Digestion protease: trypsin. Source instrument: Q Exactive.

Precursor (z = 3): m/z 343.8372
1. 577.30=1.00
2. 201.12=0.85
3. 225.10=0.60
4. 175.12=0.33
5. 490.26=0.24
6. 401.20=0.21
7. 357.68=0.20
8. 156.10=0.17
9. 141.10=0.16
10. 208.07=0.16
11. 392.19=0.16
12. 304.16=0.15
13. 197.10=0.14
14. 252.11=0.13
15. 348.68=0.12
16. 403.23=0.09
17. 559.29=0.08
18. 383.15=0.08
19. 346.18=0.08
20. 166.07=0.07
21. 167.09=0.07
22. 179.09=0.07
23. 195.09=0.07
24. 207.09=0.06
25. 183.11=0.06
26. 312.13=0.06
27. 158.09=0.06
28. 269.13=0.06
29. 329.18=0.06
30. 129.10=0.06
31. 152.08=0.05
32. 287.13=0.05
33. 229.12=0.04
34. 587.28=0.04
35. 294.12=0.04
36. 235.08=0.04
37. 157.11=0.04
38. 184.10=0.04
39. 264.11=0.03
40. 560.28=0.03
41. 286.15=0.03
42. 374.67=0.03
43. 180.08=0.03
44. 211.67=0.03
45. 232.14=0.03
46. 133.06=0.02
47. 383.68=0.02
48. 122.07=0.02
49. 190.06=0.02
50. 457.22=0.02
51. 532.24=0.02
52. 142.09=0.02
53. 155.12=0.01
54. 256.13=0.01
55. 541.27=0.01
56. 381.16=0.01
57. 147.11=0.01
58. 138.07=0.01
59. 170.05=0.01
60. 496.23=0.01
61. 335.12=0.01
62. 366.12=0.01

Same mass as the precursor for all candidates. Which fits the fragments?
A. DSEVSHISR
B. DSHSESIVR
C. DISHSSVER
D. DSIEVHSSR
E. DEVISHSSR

Select C (DISHSSVER). Matched b and y ions per candidate: 1 for A, 1 for B, 8 for C, 2 for D and 1 for E.

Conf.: 99%
Matched peaks: 175.12 [y1], 304.16 [y2], 403.23 [y3], 490.26 [y4], 577.30 [y5], 357.68 [y6 2+], 401.20 [y7 2+], 229.12 [b2], 158.09 [y1-NH3], 286.15 [y2-H2O], 287.13 [y2-NH3], 559.29 [y5-H2O], 348.68 [y6-H2O 2+], 392.19 [y7-H2O 2+], 201.12 [a2], 197.10 [int. SH-CO], 207.09 [int. SH-H2O], 225.10 [int. SH], 294.12 [int. SHS-H2O], 312.13 [int. SHS]